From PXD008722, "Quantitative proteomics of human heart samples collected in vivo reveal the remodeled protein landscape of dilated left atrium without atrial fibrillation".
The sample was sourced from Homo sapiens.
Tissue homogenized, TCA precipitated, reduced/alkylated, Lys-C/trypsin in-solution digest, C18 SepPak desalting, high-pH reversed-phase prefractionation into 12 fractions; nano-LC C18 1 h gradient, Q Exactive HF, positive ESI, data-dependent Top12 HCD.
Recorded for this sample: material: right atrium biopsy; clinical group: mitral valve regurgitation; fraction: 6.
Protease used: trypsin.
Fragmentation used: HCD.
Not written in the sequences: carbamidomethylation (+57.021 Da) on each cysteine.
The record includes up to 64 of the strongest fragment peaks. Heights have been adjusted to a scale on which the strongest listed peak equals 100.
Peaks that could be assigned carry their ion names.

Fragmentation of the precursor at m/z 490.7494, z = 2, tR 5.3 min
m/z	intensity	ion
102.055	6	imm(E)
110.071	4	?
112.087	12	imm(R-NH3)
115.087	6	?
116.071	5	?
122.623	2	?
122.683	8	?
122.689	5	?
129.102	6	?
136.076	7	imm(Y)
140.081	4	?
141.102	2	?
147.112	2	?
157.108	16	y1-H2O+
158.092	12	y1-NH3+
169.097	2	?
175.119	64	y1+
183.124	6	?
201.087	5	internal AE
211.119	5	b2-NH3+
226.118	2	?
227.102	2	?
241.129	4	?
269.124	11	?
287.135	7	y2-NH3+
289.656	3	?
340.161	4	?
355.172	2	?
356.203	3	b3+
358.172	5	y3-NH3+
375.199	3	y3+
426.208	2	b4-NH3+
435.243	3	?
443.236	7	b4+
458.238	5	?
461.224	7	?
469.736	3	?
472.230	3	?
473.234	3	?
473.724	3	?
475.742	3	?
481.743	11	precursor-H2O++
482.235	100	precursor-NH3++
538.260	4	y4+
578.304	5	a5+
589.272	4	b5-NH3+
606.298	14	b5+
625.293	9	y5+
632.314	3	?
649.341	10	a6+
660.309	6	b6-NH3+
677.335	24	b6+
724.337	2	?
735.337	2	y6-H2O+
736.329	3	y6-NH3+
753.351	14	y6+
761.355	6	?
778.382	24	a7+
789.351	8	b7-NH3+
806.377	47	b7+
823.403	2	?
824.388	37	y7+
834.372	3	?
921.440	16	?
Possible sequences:
1. RAQSYAER (99%)
Modified residues: none
Elemental formula: C40H65N15O14
Calculated monoisotopic mass: 979.4835 Da
Mass error: +0.7 ppm
Cleavages seen: 7 of 7
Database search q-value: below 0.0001
Source protein: Phosphoribosyl pyrophosphate synthase-associated protein 1 (PRPSAP1, Q14558)
Organism: Homo sapiens
Precursor neutral mass: 979.484 Da